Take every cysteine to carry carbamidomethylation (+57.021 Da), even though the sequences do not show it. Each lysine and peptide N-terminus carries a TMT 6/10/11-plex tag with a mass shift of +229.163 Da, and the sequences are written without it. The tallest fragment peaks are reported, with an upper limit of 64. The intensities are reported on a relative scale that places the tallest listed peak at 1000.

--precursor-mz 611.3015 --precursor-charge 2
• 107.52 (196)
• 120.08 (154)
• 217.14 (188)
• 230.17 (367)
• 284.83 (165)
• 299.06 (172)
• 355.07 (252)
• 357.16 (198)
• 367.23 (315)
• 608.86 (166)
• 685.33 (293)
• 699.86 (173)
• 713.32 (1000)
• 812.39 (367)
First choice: HCGEVMIF
Confidence in the match: low
Measured neutral mass: 1220.588 Da
Fragment ions: 120.08 = F immonium, 230.17 = tag ion, 357.16 = b(4)(2+), 367.23 = b(1), 685.33 = a(4), 713.32 = b(4), 812.39 = b(5)

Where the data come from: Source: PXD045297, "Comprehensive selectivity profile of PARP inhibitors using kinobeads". Taxon: Homo sapiens. Sample conditions: material: lysate mix of HEK293, K-562, HepG2 cells and placenta; method: kinobeads pull-down, TMT labelled. The sample was digested using trypsin.